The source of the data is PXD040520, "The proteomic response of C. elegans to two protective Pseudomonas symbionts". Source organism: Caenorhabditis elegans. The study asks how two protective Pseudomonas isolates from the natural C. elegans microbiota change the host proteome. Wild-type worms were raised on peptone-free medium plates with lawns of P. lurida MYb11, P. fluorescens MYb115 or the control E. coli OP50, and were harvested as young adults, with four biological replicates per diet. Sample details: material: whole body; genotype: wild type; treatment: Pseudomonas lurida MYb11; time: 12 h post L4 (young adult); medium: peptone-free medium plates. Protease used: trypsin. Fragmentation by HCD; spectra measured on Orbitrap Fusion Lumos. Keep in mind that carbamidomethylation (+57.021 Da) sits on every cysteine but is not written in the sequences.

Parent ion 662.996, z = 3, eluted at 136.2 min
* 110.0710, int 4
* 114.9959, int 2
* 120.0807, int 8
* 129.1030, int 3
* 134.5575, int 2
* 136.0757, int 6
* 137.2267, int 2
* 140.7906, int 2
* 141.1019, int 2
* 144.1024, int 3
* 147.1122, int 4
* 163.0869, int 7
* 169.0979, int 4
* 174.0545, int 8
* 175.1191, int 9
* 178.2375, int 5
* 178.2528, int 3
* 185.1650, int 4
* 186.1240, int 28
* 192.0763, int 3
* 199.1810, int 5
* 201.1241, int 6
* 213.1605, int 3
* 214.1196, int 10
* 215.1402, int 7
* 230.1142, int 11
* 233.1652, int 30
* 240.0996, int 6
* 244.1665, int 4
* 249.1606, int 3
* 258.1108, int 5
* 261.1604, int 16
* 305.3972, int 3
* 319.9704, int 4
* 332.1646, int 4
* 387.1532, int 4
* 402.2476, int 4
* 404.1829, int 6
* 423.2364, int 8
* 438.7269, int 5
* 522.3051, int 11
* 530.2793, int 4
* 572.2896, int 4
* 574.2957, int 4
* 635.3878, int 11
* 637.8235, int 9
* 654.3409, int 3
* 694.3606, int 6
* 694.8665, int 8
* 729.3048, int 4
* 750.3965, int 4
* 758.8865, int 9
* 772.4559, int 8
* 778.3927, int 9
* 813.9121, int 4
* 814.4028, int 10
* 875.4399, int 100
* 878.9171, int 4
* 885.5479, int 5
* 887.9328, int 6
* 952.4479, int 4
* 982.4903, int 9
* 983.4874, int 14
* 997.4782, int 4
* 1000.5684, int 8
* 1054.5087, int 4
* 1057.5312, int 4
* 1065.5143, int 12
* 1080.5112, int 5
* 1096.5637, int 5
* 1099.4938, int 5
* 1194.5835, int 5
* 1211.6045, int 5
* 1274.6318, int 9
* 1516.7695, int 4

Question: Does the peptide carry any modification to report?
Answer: Nope.

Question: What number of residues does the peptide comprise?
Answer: Residues: 16.

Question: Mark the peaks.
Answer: y1 (175.1191); y3 (423.2364); y4 (522.3051); y5 (635.3878); y6 (772.4559); y7 (885.5479); y8 (1000.5684); y10 (1274.6318); y10^2 (637.8235); y11^2 (694.3606); y12 (1516.7695); y12^2 (758.8865); b2 (214.1196); y9-NH3^2 (572.2896); y13-H2O^2 (813.9121); y13-NH3^2 (814.4028); y14-NH3^2 (878.9171); a2 (186.1240); int(EQE) (387.1532); immonium H (110.0710); immonium F (120.0807); y11^2 isotope (694.8665)

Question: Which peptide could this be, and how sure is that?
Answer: NVEQELNCDLHLVTFR, confident

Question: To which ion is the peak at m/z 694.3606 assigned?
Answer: Assignment for m/z 694.3606: y11^2, i.e. the last 11 residues (LNCDLHLVTFR), charge 2+.

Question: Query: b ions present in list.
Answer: b2.

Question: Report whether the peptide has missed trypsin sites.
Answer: Missed sites: 0.